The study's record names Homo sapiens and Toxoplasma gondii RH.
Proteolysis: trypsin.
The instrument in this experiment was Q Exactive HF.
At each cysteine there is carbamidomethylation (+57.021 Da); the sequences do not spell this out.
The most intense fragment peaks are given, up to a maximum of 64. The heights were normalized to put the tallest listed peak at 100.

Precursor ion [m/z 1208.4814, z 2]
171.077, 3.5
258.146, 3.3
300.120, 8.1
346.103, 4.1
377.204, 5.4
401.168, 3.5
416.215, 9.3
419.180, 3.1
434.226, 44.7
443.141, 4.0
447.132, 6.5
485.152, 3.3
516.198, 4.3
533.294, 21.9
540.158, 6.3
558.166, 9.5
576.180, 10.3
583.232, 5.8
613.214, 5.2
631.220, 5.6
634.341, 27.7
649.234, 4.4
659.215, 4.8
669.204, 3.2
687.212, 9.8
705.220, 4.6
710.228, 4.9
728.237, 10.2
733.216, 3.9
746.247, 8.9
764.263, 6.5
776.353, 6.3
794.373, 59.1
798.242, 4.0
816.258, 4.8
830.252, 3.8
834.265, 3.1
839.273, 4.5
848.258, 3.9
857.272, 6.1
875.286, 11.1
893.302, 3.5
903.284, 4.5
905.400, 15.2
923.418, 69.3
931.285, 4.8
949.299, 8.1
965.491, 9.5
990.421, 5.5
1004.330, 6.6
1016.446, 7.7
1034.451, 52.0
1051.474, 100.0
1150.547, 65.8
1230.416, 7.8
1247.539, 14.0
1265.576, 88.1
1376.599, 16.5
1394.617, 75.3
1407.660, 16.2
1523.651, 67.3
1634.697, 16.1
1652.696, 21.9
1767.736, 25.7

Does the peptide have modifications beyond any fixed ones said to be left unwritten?
No, none.

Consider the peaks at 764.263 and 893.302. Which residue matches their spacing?
The step is 129.039; glutamate (E) has residue mass 129.043 and matches it.

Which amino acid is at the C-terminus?
Lysine, K.

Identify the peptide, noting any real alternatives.
STETDDDEEEDVQECTVGTEK - very strong, 99%

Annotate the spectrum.
y(9) 1051.47, y(11) 1265.58, y(12) 1394.62, y(8) 923.42, y(13) 1523.65, y(10) 1150.55, y(7) 794.37, y(9)-NH3 1034.45, y(4) 434.23, y(6) 634.34, y(15) 1767.74, y(5) 533.29, y(14) 1652.70, y(12)-H2O 1376.60, y(14)-H2O 1634.70, y(8)-H2O 905.40, b(8)-H2O 875.29, y(4)-H2O 416.22, b(7)-H2O 746.25, b(3)-H2O 300.12, b(9)-H2O 1004.33, b(7) 764.26, b(6)-H2O 631.22, y(3) 377.20, b(6) 649.23, b(5)-H2O 516.20, b(4)-H2O 401.17, b(2)-H2O 171.08, b(8) 893.30, y(2)-H2O 258.15, b(4) 419.18

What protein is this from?
SAG-related sequence SRS59K (BN1205_000377, V4Z2X6, Toxoplasma gondii), residues 426 to 446 (not unique: other genes encoding it, 2).

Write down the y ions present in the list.
y3, y4, y5, y6, y7, y8, y9, y10, y11, y12, y13, y14 and y15.